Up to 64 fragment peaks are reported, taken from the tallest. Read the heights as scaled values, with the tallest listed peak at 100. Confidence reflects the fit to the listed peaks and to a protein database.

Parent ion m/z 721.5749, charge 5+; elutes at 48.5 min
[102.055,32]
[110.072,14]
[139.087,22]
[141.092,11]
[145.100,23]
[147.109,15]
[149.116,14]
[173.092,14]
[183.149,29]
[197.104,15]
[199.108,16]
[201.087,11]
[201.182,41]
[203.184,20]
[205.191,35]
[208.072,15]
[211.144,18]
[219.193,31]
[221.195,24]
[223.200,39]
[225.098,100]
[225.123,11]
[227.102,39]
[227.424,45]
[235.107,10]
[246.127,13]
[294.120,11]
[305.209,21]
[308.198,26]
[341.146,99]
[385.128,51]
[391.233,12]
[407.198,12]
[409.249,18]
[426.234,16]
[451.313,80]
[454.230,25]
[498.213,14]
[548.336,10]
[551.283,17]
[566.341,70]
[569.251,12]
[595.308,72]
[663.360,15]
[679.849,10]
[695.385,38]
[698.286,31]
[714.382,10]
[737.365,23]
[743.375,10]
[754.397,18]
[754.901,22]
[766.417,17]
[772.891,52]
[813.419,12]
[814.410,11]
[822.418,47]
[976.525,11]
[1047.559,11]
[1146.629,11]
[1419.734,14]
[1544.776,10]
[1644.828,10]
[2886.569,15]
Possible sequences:
- SHC[+57.0215]IAEIDK[+304.2054]DAVPENLPPLTADFAEDK[+304.2054] [firm]
Mods: carbamidomethylation on C3, an iTRAQ 8-plex tag on K9 and an iTRAQ 8-plex tag on K27
Formula: C144[13C]14H251N39[15N]2O52S
Calculated monoisotopic mass: 3602.8388 Da
Precursor mass error: -0.2 ppm
Matched intensity: 60%
Backbone bonds with an ion: 14 of 26
Ions assigned:
[102.055,32] immonium E
[110.072,14] immonium H
[139.087,22] unknown
[141.092,11] unknown
[145.100,23] unknown
[147.109,15] unknown
[149.116,14] unknown
[173.092,14] unknown
[183.149,29] unknown
[197.104,15] a2
[199.108,16] unknown
[201.087,11] unknown
[201.182,41] unknown
[203.184,20] unknown
[205.191,35] unknown
[208.072,15] unknown
[211.144,18] unknown
[219.193,31] unknown
[221.195,24] unknown
[223.200,39] unknown
[225.098,100] b2
[225.123,11] unknown
[227.102,39] unknown
[227.424,45] unknown
[235.107,10] unknown
[246.127,13] unknown
[294.120,11] unknown
[305.209,21] intact tag
[308.198,26] internal-LPP
[341.146,99] internal-PEN
[385.128,51] b3
[391.233,12] unknown
[407.198,12] unknown
[409.249,18] unknown
[426.234,16] unknown
[451.313,80] y1
[454.230,25] internal-PENL
[498.213,14] b4
[548.336,10] y2-H2O
[551.283,17] internal-PENLP
[566.341,70] y2
[569.251,12] b5
[595.308,72] internal-PPLTAD
[663.360,15] internal-DK[+304.2054]D
[679.849,10] b9^2
[695.385,38] y3
[698.286,31] b6
[714.382,10] unknown
[737.365,23] b10^2
[743.375,10] unknown
[754.397,18] y11^2
[754.901,22] y11^2 M+1
[766.417,17] y4
[772.891,52] b11^2
[813.419,12] b12-H2O^2
[814.410,11] unknown
[822.418,47] b12^2
[976.525,11] unknown
[1047.559,11] unknown
[1146.629,11] unknown
[1419.734,14] b23^2
[1544.776,10] b11
[1644.828,10] unknown
[2886.569,15] unknown

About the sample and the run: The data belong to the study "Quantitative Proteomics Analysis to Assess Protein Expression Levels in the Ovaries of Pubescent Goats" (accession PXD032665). Material from Capra hircus was analysed. The sample: strain: Anhui white goat; material: ovary; itraq mix: prepubertal and pubertal ovaries. Peptides were produced with trypsin as the protease. Tandem mass spectra were obtained on Q Exactive HF.